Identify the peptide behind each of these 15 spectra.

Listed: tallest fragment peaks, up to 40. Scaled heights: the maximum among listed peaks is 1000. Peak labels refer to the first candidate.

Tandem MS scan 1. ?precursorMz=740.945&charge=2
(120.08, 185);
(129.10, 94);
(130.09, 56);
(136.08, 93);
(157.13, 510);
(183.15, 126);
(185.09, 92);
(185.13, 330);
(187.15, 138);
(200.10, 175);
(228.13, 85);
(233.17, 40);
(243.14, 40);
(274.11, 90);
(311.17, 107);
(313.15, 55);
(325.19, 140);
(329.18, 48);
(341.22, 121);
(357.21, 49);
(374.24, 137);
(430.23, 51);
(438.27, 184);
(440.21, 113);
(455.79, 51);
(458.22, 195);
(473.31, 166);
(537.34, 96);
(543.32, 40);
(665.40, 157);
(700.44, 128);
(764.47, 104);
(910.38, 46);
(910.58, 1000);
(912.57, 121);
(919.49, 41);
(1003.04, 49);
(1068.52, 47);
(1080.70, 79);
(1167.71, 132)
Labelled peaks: 374.24: y3, 473.31: y4, 700.44: y6, 910.58: y8, 455.79: y8^2, 1080.70: y10, 1167.71: y11, 185.13: b2, 458.22: b5, 129.10: y1-H2O, 130.09: y1-NH3, 357.21: y3-NH3, 440.21: b5-H2O, 157.13: a2, 430.23: a5, 228.13: int IN, 243.14: int IE, 274.11: int ESG, 325.19: int PIN, 341.22: int INL, 438.27: int LPIN, 537.34: int PINLV, 665.40: int PINLVQ
Best match: AIESGLPINLVQVK (0.99)
Monoisotopic mass: 1479.8661 Da
Order not shown by the fragments: A1-I2, P7-I8, N9-L10, Q12-K14

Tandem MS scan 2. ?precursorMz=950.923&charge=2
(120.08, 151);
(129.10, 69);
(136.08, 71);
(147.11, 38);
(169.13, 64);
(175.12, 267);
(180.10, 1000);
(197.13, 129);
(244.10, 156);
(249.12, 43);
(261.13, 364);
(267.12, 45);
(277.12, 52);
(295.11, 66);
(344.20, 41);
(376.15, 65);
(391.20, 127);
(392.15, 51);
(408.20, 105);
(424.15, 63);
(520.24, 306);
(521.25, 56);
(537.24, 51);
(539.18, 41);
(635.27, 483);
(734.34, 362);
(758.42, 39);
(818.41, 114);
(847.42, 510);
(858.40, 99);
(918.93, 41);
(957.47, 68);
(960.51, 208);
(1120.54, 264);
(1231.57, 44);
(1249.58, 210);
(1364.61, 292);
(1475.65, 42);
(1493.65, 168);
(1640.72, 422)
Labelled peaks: 175.12: y1, 391.20: y3, 520.24: y4, 635.27: y5, 734.34: y6, 847.42: y7, 960.51: y8, 1120.54: y9, 1249.58: y10, 1364.61: y11, 1493.65: y12, 1640.72: y13, 261.13: b2, 408.20: b3, 537.24: b4, 1231.57: y10-H2O, 1475.65: y12-H2O, 197.13: b2-CH4SO, 344.20: b3-CH4SO, 918.93: parent-CH4SO^2, 249.12: int FE-CO, 267.12: int M(ox)F-CO, 277.12: int FE, 295.11: int M(ox)F, 392.15: int FED, 424.15: int M(ox)FE, 539.18: int M(ox)FED, 120.08: imm. F
Best match: LM(ox)FEDEC(cam)ILVDETDR (0.99)
Monoisotopic mass: 1899.8230 Da
Order not shown by the fragments: L1-M2, T13-D14

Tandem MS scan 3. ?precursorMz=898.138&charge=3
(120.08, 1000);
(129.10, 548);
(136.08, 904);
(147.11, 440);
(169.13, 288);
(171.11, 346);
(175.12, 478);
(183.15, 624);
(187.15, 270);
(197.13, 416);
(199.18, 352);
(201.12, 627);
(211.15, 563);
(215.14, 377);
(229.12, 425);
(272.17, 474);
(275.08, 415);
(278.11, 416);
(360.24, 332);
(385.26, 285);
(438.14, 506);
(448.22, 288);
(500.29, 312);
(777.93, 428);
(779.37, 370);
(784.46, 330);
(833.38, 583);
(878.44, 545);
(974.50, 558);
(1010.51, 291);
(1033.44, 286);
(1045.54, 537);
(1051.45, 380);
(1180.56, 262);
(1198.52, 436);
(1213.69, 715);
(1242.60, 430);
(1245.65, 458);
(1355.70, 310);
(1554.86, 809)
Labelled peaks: 175.12: y1, 360.24: y3, 974.50: y9, 1045.54: y10, 1245.65: y12, 1554.86: y15, 777.93: y15^2, 171.11: b2, 448.22: b4, 120.08: imm. F, 136.08: imm. Y
Best match: VAYNVFSDEIPVISLAGIDDVDGKR (0.90)
Monoisotopic mass: 2691.3756 Da
Order not shown by the fragments: V1-A2, Y3-N4, V5-I10, P11-I13, S14-L15, G17-D22, G23-K24

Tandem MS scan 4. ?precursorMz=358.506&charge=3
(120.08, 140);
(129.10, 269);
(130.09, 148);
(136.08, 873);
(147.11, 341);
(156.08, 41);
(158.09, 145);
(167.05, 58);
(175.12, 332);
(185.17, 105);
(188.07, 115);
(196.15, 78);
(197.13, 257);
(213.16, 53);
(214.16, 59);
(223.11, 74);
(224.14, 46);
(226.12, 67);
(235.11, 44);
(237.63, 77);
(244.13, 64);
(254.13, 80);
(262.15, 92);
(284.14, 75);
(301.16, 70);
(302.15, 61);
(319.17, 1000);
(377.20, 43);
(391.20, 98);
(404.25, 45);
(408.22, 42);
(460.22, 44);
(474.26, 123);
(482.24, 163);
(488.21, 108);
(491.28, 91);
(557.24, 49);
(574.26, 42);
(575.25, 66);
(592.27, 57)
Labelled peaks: 175.12: y1, 262.15: y2, 319.17: y3, 482.24: y4, 244.13: b2, 391.20: b3, 592.27: b5, 158.09: y1-NH3, 301.16: y3-H2O, 302.15: y3-NH3, 226.12: b2-H2O, 488.21: b4-NH3, 574.26: b5-H2O, 575.25: b5-NH3, 120.08: imm. F, 136.08: imm. Y
Best match: KDFNSYGSR (0.99)
Monoisotopic mass: 1072.4938 Da
Order not shown by the fragments: K1-D2, N4-S5

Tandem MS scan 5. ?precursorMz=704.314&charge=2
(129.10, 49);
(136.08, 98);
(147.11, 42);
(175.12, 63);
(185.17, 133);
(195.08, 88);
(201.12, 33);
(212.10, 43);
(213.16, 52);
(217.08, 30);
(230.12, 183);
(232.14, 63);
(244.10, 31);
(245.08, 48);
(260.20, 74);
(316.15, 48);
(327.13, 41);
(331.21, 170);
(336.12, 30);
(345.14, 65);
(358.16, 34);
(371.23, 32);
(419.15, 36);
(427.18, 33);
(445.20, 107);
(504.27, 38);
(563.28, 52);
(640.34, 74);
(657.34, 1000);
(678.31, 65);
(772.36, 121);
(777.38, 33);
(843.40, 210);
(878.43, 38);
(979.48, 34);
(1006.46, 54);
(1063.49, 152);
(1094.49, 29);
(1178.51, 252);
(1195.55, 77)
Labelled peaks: 175.12: y1, 232.14: y2, 331.21: y3, 657.34: y6, 772.36: y7, 843.40: y8, 1006.46: y9, 1063.49: y10, 1178.51: y11, 230.12: b2, 345.14: b3, 212.10: b2-H2O, 327.13: b3-H2O, 244.10: int QD, 336.12: int DGY, 136.08: imm. Y
Best match: TQDGYADPNDVGR (0.99)
Monoisotopic mass: 1406.6062 Da
Order not shown by the fragments: T1-Q2, P8-D10

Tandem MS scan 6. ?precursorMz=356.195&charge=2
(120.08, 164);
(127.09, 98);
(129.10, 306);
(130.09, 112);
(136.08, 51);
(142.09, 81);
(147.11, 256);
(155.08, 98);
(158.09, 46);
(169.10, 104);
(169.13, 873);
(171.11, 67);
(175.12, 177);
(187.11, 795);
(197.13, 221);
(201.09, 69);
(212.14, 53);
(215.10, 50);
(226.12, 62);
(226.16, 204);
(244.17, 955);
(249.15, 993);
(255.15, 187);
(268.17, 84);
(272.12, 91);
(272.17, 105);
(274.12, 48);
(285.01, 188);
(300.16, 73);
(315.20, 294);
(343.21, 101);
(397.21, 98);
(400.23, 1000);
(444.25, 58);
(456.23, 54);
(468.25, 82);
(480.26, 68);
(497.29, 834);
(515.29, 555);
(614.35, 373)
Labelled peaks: 175.12: y1, 272.17: y2, 343.21: y3, 400.23: y4, 497.29: y5, 249.15: y5^2, 215.10: b2, 158.09: y1-NH3, 255.15: y2-NH3, 480.26: y5-NH3, 187.11: a2, 127.09: int PG-CO, 155.08: int PG, 169.10: int AP, 169.13: int VP-CO, 197.13: int VP, 226.12: int PGA
Best match: DVPGAPR (0.98)
Monoisotopic mass: 710.3711 Da
Order not shown by the fragments: D1-V2

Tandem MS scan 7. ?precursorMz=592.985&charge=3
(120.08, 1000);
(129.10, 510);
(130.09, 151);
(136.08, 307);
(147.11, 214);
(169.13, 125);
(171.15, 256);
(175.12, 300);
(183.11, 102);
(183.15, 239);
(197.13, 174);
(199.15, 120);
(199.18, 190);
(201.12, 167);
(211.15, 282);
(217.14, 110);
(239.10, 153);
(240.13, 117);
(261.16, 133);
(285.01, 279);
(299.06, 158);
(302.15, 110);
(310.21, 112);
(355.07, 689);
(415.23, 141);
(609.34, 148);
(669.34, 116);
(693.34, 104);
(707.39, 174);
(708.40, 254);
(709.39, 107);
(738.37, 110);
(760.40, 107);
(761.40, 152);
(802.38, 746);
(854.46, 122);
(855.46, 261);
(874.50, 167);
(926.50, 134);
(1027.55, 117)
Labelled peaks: 175.12: y1, 609.34: y5, 708.40: y6, 1027.55: y9, 211.15: b2, 183.15: a2, 120.08: imm. F
Best match: LPDSLHSFTAVSSFLR (0.90)
Monoisotopic mass: 1775.9206 Da
Order not shown by the fragments: L1-P2, D3-S7, F8-A10, S12-L15

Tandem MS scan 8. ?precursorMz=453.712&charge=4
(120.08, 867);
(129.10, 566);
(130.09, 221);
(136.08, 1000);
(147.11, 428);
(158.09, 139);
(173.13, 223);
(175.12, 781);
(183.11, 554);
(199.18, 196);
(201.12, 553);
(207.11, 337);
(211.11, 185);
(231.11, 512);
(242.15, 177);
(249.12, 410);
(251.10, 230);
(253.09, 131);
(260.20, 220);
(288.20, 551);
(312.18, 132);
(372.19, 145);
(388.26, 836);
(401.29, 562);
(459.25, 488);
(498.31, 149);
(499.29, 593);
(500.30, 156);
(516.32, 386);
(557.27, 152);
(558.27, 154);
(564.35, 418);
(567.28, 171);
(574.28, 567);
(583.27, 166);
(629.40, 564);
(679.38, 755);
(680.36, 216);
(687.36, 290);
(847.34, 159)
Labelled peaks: 175.12: y1, 312.18: y2, 459.25: y3, 574.28: y4, 687.36: y5, 201.12: b2, 158.09: y1-NH3, 183.11: b2-H2O, 173.13: a2, 120.08: imm. F, 136.08: imm. Y
Best match: LSFYHDAGSM(ox)IDFHR (0.90)
Monoisotopic mass: 1810.8097 Da
Order not shown by the fragments: L1-S2, F3-M10

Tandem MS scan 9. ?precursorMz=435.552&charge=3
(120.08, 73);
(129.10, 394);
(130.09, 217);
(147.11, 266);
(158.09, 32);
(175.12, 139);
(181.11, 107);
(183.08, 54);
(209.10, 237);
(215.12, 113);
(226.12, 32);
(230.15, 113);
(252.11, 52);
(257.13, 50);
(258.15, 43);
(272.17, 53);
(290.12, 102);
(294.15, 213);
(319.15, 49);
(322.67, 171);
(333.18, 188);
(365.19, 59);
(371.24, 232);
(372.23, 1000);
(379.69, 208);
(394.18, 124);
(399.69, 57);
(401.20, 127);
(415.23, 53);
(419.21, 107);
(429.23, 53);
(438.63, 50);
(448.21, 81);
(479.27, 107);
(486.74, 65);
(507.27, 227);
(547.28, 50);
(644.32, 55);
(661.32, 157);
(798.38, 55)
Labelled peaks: 147.11: y1, 333.18: y3, 448.21: y4, 547.28: y5, 661.32: y6, 798.38: y7, 399.69: y7^2, 209.10: b2, 394.18: b4, 507.27: b5, 322.67: b6^2, 379.69: b7^2, 429.23: b8^2, 486.74: b9^2, 129.10: y1-H2O, 130.09: y1-NH3, 258.15: y2-H2O, 319.15: b3-H2O, 181.11: a2, 479.27: a5, 252.11: int HN, 257.13: int AQG
Best match: HAQGIHNVDGEK (0.99)
Monoisotopic mass: 1303.6269 Da
From protein: Phosphoglycerate mutase-like protein 1 (At5g64460, Q9FGF0)
Taxon: Arabidopsis thaliana
Order not shown by the fragments: H1-A2, Q3-G4, G10-E11

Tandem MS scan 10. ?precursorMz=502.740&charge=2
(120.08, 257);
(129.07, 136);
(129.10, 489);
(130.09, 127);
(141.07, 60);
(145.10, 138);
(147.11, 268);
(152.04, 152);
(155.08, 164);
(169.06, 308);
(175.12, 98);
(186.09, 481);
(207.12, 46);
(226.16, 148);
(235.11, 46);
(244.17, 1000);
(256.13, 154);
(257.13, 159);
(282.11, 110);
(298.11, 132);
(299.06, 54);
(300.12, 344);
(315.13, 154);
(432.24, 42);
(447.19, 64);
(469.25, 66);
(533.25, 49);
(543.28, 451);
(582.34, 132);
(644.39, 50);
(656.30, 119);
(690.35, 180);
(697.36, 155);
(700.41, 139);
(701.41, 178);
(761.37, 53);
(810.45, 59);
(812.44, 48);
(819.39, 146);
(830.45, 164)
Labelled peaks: 147.11: y1, 244.17: y2, 543.28: y5, 690.35: y6, 819.39: y7, 186.09: b2, 315.13: b3, 129.10: y1-H2O, 130.09: y1-NH3, 226.16: y2-H2O, 169.06: b2-NH3, 298.11: b3-NH3, 282.11: int PSD-H2O, 300.12: int PSD, 447.19: int FPSD, 120.08: imm. F
Best match: GQEFPSDPK (0.99)
Monoisotopic mass: 1003.4611 Da
Order not shown by the fragments: G1-Q2, P5-D7

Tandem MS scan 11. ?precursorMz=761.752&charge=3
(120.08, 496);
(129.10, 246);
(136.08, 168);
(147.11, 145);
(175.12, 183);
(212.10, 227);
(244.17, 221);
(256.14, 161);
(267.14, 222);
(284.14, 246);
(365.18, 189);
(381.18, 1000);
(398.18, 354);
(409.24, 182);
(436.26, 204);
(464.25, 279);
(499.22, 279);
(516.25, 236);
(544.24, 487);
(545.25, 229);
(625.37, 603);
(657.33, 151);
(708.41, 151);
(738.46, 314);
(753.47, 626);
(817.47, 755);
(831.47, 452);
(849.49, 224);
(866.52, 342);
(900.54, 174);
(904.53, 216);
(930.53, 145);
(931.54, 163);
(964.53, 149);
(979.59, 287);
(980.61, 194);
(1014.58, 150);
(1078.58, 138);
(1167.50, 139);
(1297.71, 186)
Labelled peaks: 175.12: y1, 817.47: y7, 409.24: y7^2, 964.53: y8, 1078.58: y9, 708.41: b8, 753.47: y7-CH4SO, 900.54: y8-CH4SO, 1014.58: y9-CH4SO, 1297.71: y11-CH4SO, 365.18: b4-NH3, 464.25: b5-NH3, 904.53: b10-H2O, 398.18: int PWN, 545.25: int PWNF, 120.08: imm. F
Best match: QPVGVVGAITPWNFPLAM(ox)ITR (0.90)
Monoisotopic mass: 2282.2245 Da
Order not shown by the fragments: Q1-A8, I9-W12, P15-T20

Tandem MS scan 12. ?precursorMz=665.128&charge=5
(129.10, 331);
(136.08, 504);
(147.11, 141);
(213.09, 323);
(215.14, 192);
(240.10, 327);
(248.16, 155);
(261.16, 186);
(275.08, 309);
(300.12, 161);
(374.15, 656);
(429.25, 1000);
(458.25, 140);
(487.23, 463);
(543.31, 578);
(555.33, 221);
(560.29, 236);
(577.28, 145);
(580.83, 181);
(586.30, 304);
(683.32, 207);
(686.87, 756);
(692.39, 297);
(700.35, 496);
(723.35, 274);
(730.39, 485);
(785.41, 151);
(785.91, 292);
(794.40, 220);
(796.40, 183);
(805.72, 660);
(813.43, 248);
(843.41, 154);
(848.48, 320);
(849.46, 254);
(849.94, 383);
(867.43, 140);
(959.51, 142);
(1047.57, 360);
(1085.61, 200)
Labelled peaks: 147.11: y1, 261.16: y2, 429.25: y4, 560.29: y5, 723.35: y6, 794.40: y7, 805.72: b20^3, 843.41: b21^3, 129.10: y1-H2O, 374.15: int NVC(cam), 577.28: int PHIND, 136.08: imm. Y
Best match: KWNVC(cam)VVGTHDLYEHPHINDLAYMPANK (0.90)
Monoisotopic mass: 3320.5859 Da
Order not shown by the fragments: K1-D20, P25-A26

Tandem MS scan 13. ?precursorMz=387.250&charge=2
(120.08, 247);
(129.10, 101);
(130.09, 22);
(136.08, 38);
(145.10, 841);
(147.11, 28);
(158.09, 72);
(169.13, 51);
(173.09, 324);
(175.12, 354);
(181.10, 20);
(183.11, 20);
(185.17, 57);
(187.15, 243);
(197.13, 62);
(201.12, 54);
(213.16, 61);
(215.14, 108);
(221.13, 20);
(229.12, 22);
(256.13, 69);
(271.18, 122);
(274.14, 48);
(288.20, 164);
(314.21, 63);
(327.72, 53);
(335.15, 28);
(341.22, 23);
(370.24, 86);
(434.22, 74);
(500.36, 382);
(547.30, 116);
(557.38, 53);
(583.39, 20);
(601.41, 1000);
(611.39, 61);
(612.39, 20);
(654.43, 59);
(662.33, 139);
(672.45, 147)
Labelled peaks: 175.12: y1, 288.20: y2, 500.36: y4, 601.41: y5, 672.45: y6, 173.09: b2, 274.14: b3, 158.09: y1-NH3, 271.18: y2-NH3, 370.24: y3-NH3, 583.39: y5-H2O, 654.43: y6-H2O, 327.72: y6-H2O^2, 256.13: b3-H2O, 145.10: a2, 185.17: int IV-CO, 187.15: int TI-CO, 197.13: int TI-H2O, 213.16: int IV, 215.14: int TI, 314.21: int TIV
Best match: TATIVLR (0.99)
Monoisotopic mass: 772.4807 Da
From protein: T-complex protein 1 subunit eta (CCT7, Q9SF16)
Taxon: Arabidopsis thaliana
Order not shown by the fragments: I4-V5

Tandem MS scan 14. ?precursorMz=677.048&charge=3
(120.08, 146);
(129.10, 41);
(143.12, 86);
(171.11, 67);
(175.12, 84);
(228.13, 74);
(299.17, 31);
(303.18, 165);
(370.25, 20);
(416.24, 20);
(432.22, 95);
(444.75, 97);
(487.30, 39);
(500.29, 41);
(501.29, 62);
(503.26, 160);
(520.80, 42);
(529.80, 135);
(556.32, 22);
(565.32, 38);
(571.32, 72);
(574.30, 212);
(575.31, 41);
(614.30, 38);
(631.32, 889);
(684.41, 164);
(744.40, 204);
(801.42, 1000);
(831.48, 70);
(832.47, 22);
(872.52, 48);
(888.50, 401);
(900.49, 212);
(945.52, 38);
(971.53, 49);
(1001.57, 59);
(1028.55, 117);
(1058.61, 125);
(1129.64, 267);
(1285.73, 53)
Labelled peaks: 175.12: y1, 303.18: y3, 432.22: y4, 503.26: y5, 574.30: y6, 631.32: y7, 744.40: y8, 801.42: y9, 900.49: y10, 971.53: y11, 1028.55: y12, 500.29: b5, 571.32: b6, 684.41: b7, 831.48: b8, 416.24: b8^2, 888.50: b9, 444.75: b9^2, 501.29: b10^2, 1058.61: b11, 529.80: b11^2, 1129.64: b12, 565.32: b12^2, 1285.73: b14, 614.30: y7-NH3, 520.80: b11-H2O^2, 556.32: b12-H2O^2, 143.12: int VA-CO, 171.11: int VA, 228.13: int GLG, 299.17: int GLGA, 120.08: imm. F
Best match: KGQSVAIFGLGAVGLGAAEGAR (0.99)
Monoisotopic mass: 2028.1116 Da
Order not shown by the fragments: K1-V5, G20-A21

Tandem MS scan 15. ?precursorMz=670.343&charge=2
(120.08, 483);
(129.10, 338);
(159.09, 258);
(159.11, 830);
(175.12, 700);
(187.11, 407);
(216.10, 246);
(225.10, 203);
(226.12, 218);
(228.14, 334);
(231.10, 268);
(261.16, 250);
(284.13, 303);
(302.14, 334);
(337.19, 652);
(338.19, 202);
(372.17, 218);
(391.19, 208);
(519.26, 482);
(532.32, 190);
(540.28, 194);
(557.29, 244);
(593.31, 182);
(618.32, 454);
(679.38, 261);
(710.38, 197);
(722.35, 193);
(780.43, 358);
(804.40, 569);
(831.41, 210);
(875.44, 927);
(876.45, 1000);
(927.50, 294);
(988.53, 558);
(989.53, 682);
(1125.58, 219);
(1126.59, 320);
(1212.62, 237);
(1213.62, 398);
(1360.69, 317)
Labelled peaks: 261.16: y2, 532.32: y5, 679.38: y6, 780.43: y7, 927.50: y8, 129.10: y1-H2O, 120.08: imm. F
Best match: (pyro)-QIGMFTFTGLNK (0.90)
Monoisotopic mass: 1338.6642 Da
Order not shown by the fragments: Q1-M4, T8-L10, N11-K12

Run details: organism=Arabidopsis thaliana. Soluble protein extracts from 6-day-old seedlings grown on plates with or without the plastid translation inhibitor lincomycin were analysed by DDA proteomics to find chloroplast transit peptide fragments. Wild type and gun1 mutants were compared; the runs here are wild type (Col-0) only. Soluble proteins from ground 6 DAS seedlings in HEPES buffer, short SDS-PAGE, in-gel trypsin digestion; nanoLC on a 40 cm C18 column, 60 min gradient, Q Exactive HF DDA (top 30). The digesting enzyme was trypsin.